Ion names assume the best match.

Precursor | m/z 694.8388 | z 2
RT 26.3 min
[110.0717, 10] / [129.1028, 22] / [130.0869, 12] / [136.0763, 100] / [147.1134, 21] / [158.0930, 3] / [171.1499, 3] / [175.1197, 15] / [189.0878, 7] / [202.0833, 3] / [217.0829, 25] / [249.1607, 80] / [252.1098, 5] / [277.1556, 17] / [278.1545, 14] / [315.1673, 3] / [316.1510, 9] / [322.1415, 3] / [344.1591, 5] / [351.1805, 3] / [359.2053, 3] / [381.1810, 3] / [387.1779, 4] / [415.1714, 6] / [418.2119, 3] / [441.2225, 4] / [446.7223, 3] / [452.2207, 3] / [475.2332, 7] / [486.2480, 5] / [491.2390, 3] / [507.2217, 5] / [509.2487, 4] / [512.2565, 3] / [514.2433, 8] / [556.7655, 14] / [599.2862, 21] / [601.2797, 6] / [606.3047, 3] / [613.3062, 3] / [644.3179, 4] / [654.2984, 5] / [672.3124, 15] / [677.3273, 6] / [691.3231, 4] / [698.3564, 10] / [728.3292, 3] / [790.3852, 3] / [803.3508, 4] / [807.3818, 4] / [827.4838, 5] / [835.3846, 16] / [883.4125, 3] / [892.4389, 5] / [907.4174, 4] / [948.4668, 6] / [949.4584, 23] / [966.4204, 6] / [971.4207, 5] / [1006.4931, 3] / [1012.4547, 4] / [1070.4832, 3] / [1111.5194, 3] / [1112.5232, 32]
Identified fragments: 147.1134 -> y1, 278.1545 -> y2, 441.2225 -> y3, 512.2565 -> y4, 599.2862 -> y5, 698.3564 -> y6, 418.2119 -> y7++, 892.4389 -> y8, 446.7223 -> y8++, 949.4584 -> y9, 475.2332 -> y9++, 1112.5232 -> y10, 556.7655 -> y10++, 613.3062 -> y11++, 277.1556 -> b2, 691.3231 -> b6, 790.3852 -> b7, 948.4668 -> b9, 1111.5194 -> b10, 129.1028 -> y1-H2O, 130.0869 -> y1-NH3, 249.1607 -> a2, 252.1098 -> int. GGH, 322.1415 -> int. SAY, 351.1805 -> int. GGHV, 415.1714 -> int. YGGH, 110.0717 -> imm. H, 136.0763 -> imm. Y
Best match: YIYGGHVSAYMK - firm, 99%
Mods: none; Chemical formula: C65H93N15O17S; Calculated monoisotopic mass: 1387.6595 Da; Mass error: +2.6 ppm; Matched intensity: 67%; Bond coverage: 11 of 11; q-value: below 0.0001

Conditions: Protein digestion was performed with trypsin. Precursors were fragmented using HCD.